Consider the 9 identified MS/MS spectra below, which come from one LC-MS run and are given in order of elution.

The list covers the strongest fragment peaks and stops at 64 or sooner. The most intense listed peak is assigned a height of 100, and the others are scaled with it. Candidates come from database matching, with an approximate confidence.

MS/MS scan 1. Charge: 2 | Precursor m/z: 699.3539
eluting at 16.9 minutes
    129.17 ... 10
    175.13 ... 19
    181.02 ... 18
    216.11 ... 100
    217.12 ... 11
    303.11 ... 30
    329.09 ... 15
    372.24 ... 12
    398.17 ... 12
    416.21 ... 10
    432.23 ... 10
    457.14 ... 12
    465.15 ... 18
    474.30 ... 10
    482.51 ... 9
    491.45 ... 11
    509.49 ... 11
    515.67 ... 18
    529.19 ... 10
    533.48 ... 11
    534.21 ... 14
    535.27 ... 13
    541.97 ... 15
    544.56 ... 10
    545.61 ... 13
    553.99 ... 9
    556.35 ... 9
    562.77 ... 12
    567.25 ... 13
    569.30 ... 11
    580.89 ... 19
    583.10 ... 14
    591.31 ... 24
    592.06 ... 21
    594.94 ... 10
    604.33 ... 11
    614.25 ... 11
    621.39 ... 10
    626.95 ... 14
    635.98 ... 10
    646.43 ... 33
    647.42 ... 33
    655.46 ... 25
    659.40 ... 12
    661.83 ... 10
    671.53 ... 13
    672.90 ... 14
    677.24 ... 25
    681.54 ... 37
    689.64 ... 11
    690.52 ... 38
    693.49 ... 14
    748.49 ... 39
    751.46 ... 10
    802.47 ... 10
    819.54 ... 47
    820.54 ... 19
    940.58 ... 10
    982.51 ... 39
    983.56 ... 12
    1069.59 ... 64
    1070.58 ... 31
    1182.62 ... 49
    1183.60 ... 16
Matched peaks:
y(1)	175.13
b(2)	216.11
y(2)	303.11
b(3)	329.09
b(4)-H2O	398.17
b(4)	416.21
y(3)	432.23
y(4)	533.48
y(10)++	592.06
parent-H2O++	690.52
y(6)	748.49
b(7)	751.46
y(7)-NH3	802.47
y(7)	819.54
y(7) M+1	820.54
y(8)	982.51
y(8) M+1	983.56
y(9)	1069.59
y(9) M+1	1070.58
y(10)	1182.62
y(10) M+1	1183.60
Top hit: SQLSYATNTEKR
Probability correct: 0.99
Close rivals: none found
Precursor mass error: -1.0 ppm

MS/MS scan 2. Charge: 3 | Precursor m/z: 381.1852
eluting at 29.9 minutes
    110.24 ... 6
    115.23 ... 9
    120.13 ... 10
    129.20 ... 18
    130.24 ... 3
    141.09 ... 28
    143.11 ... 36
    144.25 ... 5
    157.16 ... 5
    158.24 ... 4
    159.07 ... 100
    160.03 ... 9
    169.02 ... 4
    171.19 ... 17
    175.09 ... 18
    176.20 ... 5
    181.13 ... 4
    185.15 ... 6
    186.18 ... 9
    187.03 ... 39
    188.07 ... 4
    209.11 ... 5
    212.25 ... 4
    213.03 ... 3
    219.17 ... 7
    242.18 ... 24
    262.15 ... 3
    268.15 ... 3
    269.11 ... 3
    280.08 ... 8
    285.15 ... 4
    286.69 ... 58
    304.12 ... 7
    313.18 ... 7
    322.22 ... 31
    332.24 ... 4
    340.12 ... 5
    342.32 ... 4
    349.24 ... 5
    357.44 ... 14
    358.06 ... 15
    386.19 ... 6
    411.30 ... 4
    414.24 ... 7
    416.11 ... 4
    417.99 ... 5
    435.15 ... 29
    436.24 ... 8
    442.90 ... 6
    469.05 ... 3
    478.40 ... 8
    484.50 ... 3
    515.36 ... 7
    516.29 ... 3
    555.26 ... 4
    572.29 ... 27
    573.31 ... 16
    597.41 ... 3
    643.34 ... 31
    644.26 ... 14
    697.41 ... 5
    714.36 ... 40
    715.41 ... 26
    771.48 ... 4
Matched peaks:
a(2)	159.07
b(2)-H2O	169.02
y(1)	175.09
b(2)	187.03
y(4)++	286.69
y(2)	304.12
y(5)++	322.22
y(6)++	358.06
y(7)++	414.24
y(3)	435.15
y(3) M+1	436.24
y(8)++	442.90
y(9)++	478.40
y(4)-NH3	555.26
y(4)	572.29
y(5)	643.34
y(5) M+1	644.26
y(6)	714.36
Top hit: DAAGIAAHMER
Probability correct: 0.99
Close rivals: none found
Precursor mass error: -0.7 ppm

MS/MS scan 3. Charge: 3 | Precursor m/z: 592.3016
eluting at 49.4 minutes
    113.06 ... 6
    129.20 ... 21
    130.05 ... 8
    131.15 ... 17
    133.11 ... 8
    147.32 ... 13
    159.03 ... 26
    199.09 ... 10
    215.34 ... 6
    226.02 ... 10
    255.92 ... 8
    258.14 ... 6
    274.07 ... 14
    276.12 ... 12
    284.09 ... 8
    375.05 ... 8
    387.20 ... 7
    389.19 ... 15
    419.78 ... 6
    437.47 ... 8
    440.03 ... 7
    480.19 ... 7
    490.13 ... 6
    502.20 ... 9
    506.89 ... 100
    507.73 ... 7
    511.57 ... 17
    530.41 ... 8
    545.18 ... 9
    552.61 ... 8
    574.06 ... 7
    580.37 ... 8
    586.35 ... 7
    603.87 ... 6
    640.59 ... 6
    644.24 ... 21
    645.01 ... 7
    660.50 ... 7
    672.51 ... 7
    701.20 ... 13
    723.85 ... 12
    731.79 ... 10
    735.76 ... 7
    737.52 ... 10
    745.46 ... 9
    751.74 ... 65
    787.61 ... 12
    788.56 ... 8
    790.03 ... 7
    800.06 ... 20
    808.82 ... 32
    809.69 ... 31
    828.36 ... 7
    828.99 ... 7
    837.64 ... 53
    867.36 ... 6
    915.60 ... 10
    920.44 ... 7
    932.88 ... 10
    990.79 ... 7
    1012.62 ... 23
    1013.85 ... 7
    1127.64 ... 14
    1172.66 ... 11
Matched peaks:
y(1)-H2O	129.20
a(2)	131.15
b(2)	159.03
y(2)-H2O	258.14
b(3)	274.07
y(2)	276.12
b(4)	375.05
y(3)	389.19
y(4)	502.20
y(9)++	506.89
b(10)++ or y(15)-H2O+++	552.61
parent-H2O+++	586.35
y(11)++	644.24
y(6)	672.51
y(12)++	701.20
y(13)++	751.74
y(7)	787.61
y(14)-H2O++	800.06
y(14)++	808.82
y(15)++	837.64
y(8)	915.60
y(9)	1012.62
y(10)	1127.64
Top hit: TGDTLC[Carbamidomethyl]DPKDAVILEK
Probability correct: 0.99
Close rivals: none found
Precursor mass error: +0.6 ppm; Protein: Elongation factor G (fusA, A9W4P8); Organism: Methylorubrum extorquens

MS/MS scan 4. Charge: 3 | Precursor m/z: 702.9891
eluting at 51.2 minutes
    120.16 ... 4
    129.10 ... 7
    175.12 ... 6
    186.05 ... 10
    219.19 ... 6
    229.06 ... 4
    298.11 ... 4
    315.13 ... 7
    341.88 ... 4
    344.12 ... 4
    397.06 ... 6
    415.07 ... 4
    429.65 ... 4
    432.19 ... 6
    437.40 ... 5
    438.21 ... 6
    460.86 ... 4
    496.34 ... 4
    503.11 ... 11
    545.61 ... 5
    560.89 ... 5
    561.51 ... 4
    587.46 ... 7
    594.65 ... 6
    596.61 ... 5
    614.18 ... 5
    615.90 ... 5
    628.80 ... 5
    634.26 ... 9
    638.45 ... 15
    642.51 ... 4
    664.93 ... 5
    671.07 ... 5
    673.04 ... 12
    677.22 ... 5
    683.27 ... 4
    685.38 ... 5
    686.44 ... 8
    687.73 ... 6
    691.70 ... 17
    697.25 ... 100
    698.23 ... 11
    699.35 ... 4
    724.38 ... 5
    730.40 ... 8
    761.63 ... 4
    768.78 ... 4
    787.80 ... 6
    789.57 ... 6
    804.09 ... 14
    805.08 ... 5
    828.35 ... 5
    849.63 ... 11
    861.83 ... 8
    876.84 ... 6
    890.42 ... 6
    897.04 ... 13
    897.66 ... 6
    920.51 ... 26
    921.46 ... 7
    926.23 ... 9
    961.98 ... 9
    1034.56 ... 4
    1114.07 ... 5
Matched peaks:
imm. F	120.16
y(1)-H2O	129.10
b(2)	186.05
b(3)-NH3	298.11
b(3)	315.13
y(12)++	673.04
parent-H2O+++	697.25
y(13)++	730.40
y(14)++	804.09
b(14)-H2O++	849.63
y(15)++	897.04
Top hit: QGEWFDLC[Carbamidomethyl]RGPHMTSTGK
Probability correct: 0.99
Close rivals: none found
Precursor mass error: +2.1 ppm; Protein: Threonine--tRNA ligase (thrS, A0A2N9AS65); Organism: Methylorubrum extorquens

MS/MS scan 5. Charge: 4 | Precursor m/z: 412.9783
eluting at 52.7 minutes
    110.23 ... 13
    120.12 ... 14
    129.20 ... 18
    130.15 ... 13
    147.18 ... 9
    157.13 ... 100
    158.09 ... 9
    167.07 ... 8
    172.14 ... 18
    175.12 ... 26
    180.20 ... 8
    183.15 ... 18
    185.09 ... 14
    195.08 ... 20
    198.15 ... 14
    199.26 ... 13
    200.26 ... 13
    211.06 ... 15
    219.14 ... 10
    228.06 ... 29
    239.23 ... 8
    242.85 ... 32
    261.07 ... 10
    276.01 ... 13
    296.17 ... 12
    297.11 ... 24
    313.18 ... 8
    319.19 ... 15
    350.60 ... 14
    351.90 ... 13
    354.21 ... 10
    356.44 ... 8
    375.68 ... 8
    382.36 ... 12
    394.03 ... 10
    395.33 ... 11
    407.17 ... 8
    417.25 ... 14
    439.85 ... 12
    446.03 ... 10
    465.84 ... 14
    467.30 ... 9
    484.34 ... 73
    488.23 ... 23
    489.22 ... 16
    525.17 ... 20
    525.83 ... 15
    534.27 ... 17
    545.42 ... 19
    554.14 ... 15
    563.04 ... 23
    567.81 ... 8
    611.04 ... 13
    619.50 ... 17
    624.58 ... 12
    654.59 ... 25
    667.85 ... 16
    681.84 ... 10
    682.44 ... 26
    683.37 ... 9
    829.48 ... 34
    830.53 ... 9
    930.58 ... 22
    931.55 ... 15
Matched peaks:
imm. H	110.23
imm. F	120.12
a(2) or y(1)-H2O	157.13
b(2)-H2O	167.07
y(1)	175.12
b(2)	185.09
y(10)+++	375.68
y(3)	417.25
y(8)++	465.84
b(9)++	484.34
y(4)	488.23
y(9)++	534.27
y(10)++	563.04
y(11)++	619.50
y(6)	682.44
y(6) M+1	683.37
y(7)	829.48
y(7) M+1	830.53
y(8)	930.58
y(8) M+1	931.55
Top hit: ALLNLGHTFGHALER
Probability correct: 0.99
Close rivals: none found
Precursor mass error: -0.3 ppm

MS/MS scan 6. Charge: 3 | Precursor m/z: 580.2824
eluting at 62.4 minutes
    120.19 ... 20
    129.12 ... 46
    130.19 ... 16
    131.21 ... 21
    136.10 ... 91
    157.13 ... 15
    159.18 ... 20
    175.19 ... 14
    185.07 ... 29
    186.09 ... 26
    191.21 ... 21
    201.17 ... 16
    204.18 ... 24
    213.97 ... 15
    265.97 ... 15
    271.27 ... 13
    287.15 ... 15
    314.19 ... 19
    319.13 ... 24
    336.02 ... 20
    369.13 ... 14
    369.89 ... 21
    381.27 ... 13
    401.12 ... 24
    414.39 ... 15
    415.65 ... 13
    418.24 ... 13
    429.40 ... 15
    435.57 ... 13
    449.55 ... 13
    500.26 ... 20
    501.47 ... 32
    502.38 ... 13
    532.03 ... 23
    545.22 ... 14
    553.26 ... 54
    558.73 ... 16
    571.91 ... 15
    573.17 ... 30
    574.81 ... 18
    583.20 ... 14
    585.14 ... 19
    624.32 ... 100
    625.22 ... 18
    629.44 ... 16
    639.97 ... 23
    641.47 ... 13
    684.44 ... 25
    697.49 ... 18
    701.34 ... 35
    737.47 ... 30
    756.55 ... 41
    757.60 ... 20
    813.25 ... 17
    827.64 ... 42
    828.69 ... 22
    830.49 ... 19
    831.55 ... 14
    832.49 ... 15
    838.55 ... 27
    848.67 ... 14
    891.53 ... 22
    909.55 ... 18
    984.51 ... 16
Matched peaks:
y(1)-H2O	129.12
imm. Y	136.10
y(3)++	191.21
y(2)-NH3	201.17
y(3)	381.27
b(9)++	501.47
y(5)	553.26
y(6)	624.32
y(6) M+1	625.22
b(6)	701.34
y(7)	737.47
b(7)	830.49
y(8)	838.55
y(9)	909.55
Top hit: LC[Carbamidomethyl]ADLQEATLAGDYAK
Probability correct: 0.98
Close rivals: none found
Precursor mass error: +0.6 ppm; Protein: 4-hydroxy-tetrahydrodipicolinate synthase (dapA, A0AAX3WB87); Organism: Methylorubrum extorquens

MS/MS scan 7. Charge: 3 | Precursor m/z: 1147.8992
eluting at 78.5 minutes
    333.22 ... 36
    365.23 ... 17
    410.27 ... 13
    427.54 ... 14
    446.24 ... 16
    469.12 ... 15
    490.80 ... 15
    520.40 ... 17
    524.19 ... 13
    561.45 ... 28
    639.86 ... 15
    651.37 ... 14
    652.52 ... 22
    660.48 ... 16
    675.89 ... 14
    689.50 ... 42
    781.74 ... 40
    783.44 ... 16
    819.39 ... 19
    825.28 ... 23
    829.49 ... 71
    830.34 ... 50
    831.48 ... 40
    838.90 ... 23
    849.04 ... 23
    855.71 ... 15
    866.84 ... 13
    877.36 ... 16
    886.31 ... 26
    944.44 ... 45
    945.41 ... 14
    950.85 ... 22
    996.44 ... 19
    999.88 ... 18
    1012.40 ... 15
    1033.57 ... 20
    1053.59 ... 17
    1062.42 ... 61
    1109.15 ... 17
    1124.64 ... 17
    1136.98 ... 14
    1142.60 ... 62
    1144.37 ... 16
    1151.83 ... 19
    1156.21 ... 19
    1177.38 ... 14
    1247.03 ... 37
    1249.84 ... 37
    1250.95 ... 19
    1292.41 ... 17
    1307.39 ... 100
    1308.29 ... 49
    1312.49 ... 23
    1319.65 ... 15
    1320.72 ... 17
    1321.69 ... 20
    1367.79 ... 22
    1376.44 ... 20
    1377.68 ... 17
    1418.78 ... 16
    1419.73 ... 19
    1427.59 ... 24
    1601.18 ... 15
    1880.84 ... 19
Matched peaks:
y(2)	333.22
b(4)-NH3 or b(7)++	410.27
b(11)++	561.45
b(13)++ or y(11)++	660.48
b(20)+++	689.50
y(14)++	781.74
b(15)++	783.44
b(7)	819.39
y(7)	829.49
y(15)++	838.90
y(8)	944.44
y(8) M+1	945.41
y(18)++	1012.40
b(20)++	1033.57
b(21)++ or y(19)++	1062.42
y(24)++	1247.03
b(24)++	1249.84
b(25)++	1307.39
y(25)++	1312.49
y(11)	1319.65
y(26)++	1376.44
b(14)	1418.78
y(30)++	1601.18
b(18)	1880.84
Top hit: KLANYTQMGGGVVVFSLDGKGPYDDPNVGEWK
Probability correct: 0.90
Close rivals: none found
Precursor mass error: +1.4 ppm

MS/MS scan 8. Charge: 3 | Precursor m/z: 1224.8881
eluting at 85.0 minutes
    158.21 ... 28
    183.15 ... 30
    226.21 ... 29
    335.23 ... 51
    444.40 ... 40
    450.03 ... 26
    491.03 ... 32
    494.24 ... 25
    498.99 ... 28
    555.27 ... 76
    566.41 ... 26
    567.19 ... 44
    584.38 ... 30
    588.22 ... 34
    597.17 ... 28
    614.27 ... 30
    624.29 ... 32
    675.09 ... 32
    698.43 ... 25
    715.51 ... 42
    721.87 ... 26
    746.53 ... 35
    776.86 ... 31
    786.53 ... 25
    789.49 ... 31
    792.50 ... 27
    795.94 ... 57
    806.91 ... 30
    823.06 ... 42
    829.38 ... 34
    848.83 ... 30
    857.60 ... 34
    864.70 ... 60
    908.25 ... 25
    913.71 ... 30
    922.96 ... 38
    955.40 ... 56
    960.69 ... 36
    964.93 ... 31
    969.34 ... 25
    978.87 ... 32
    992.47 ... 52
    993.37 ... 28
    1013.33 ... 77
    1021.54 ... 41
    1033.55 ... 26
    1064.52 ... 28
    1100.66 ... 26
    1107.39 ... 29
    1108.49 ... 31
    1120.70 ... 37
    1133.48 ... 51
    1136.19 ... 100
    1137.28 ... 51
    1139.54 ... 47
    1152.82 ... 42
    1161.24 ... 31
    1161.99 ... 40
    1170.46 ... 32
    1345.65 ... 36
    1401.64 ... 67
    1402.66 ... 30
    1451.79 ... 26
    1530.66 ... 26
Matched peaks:
y(1)-NH3	158.21
b(2)-H2O	183.15
y(2)	335.23
y(4)	555.27
y(5)	715.51
y(6)	829.38
b(19)-H2O++	913.71
y(7)	992.47
y(7) M+1	993.37
y(8)	1107.39
y(30)+++	1120.70
y(10)	1401.64
y(10) M+1	1402.66
y(11)	1530.66
Top hit: EALTNSPHGIVAGNPNGDVTVVEFFDYNC[Carbamidomethyl]GYC[Carbamidomethyl]R
Probability correct: 0.90
Close rivals: none found
Precursor mass error: +0.4 ppm

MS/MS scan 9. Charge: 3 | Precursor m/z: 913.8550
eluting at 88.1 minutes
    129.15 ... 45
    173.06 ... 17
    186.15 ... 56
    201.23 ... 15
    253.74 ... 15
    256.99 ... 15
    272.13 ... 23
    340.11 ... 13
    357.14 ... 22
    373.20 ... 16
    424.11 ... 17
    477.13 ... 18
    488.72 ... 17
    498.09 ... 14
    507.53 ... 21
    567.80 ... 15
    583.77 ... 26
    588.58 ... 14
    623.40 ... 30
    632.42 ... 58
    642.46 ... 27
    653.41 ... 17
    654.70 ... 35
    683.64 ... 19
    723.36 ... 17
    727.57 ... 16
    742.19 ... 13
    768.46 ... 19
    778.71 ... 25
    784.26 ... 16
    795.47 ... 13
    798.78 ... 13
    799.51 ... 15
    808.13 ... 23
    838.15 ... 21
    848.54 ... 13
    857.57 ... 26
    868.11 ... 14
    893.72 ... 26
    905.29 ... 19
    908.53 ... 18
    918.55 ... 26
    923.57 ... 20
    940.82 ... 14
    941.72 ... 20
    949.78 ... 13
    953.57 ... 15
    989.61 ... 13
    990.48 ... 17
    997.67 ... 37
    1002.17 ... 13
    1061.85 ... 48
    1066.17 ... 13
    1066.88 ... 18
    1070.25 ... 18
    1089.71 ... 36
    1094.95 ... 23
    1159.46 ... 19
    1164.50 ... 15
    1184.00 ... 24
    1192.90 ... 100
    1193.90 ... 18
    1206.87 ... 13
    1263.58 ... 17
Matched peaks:
y(1)-H2O	129.15
y(3)	373.20
b(9)	953.57
b(21)++	1070.25
y(20)++	1094.95
y(22)++	1192.90
y(11)	1206.87
Top hit: VAGKPVC[Carbamidomethyl]LQLPIGAESSFKGVIDLIK
Probability correct: 0.90
Close rivals: none found
Precursor mass error: +1.0 ppm; Protein: Elongation factor G (fusA, A9W4P8); Organism: Methylorubrum extorquens

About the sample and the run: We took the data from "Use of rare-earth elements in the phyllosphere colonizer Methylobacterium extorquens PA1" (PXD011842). Sample origin: Methylorubrum extorquens PA1. Cleaved with trypsin. Which instrument and fragmentation? Orbitrap Fusion and HCD. Fragments were measured at unit resolution, so match them within 0.5 m/z.